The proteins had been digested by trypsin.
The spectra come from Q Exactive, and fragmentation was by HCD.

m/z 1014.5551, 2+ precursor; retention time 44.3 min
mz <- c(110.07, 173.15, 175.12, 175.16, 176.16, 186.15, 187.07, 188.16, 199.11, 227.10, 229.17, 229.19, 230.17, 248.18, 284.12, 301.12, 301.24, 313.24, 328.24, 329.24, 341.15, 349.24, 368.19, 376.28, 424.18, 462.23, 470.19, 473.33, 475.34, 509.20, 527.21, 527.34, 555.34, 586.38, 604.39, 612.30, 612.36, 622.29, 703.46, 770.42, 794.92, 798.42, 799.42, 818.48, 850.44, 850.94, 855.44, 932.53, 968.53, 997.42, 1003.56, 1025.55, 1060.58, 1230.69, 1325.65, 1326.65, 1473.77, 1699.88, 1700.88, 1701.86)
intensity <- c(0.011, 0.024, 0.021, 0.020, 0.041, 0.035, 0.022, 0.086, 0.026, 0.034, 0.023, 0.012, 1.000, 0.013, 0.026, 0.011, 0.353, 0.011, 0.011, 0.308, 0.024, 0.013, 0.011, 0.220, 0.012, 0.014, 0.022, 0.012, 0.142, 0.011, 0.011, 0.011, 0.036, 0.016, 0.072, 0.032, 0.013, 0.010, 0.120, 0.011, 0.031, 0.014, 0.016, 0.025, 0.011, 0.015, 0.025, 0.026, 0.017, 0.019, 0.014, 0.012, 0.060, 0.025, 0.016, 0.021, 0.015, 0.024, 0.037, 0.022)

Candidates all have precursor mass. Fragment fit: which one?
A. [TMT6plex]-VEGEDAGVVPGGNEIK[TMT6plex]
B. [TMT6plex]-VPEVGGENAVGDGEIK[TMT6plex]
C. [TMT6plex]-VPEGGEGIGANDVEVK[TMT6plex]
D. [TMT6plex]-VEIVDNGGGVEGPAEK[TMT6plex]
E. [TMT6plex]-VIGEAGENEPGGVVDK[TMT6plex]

Option C, [TMT6plex]-VPEGGEGIGANDVEVK[TMT6plex].

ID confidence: almost certain
Fragment annotation:
- int(EG), 187.07
- int(PE-CO), 199.11
- int(PE), 227.10
- tag ion, 230.17
- int(PEG), 284.12
- int(AND), 301.12
- a1, 301.24
- b1, 329.24
- int(PEGG), 341.15
- y1, 376.28
- int(PEGGE), 470.19
- y2, 475.34
- int(PEGGEG), 527.21
- a3, 527.34
- b3, 555.34
- y3-H2O, 586.38
- y3, 604.39
- b4, 612.36
- y4, 703.46
- a6, 770.42
- b6, 798.42
- y5, 818.48
- y15++, 850.44
- y15++ isotope, 850.94
- b7, 855.44
- y6, 932.53
- b8, 968.53
- y7, 1003.56
- b9, 1025.55
- y8, 1060.58
- y10, 1230.69
- b12, 1325.65
- b12 isotope, 1326.65
- y13, 1473.77
- y15, 1699.88
- y15 isotope, 1700.88